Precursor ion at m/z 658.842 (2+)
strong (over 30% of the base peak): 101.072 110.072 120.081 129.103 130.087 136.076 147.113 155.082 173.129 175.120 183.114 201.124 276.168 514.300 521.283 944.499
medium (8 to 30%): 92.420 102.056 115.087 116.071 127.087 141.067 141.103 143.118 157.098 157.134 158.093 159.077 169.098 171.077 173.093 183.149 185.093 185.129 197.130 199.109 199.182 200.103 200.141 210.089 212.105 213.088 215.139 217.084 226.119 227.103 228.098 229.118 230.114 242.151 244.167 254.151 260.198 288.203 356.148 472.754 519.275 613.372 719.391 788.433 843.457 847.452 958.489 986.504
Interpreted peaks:
* 175.120 = y1
* 514.300 = y4
* 613.372 = y5
* 843.457 = y7
* 958.489 = y8
* 159.077 = b2
* 158.093 = y1-17
* 141.067 = b2-18
* 228.098 = b3-18
* 102.056 = immonium E
Potential peptides:
1. GTSLDTEVPLER (99%)
PTMs: none; Molecular formula: C55H93N15O22; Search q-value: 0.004; Protein: Pyruvate carboxylase (PC, A0A286XI06); Protein positions: 860-871; Organism: Cavia porcellus; Neutral mass: 1315.669 Da

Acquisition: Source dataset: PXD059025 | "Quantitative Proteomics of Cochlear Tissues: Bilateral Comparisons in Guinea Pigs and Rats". Organisms in this study: Rattus norvegicus and Cavia porcellus. Recorded for this sample: run type: fraction series; material: cochlea (whole tissue); health: healthy; extract: SDS-PAGE in-gel trypsin digest; fraction: gel slice 2. The enzyme used for digestion was trypsin. Instrument: Q Exactive, HCD.